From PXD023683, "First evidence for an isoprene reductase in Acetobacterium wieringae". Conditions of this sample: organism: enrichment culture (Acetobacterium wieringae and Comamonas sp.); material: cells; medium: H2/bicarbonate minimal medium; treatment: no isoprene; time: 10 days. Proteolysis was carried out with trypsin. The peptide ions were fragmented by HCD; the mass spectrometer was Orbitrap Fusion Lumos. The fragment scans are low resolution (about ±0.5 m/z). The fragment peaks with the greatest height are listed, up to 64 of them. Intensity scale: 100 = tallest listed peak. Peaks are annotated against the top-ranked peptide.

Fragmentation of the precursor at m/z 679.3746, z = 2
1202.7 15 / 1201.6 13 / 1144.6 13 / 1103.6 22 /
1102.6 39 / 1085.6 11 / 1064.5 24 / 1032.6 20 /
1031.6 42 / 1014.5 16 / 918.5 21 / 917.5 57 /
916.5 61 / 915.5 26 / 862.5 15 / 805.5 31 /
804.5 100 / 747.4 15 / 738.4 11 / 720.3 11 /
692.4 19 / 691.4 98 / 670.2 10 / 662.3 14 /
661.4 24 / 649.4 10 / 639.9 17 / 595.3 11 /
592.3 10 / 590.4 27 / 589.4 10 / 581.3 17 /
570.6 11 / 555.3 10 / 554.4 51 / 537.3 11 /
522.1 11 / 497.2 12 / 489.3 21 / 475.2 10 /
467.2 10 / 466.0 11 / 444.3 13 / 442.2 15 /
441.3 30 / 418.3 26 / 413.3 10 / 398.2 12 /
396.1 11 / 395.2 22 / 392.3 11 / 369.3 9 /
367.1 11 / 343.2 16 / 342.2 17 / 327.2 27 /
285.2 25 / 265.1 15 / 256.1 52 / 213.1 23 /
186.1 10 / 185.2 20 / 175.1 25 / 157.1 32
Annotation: 175.1: y1, 418.3: y4, 489.3: y5, 590.4: y6, 691.4: y7, 804.5: y8, 1031.6: y10, 1102.6: y11, 1201.6: y12, 157.1: b1, 256.1: b2, 327.2: b3, 441.3: b4, 554.4: b5, 1014.5: y10-NH3, 1085.6: y11-NH3, 537.3: b5-NH3, 649.4: b6-H2O, 413.3: a4, 555.3: b5 13C, 692.4: y7 13C, 805.5: y8 13C, 1032.6: y10 13C, 1103.6: y11 13C
Assignment: [+43.0058]-LVANLLTTAGADR - 85%
Molecular formula: C57H100N18O20 | Mass error: -1.1 ppm | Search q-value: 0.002 | Neutral mass: 1356.735 Da | Residues whose order the peaks leave open: G10-D12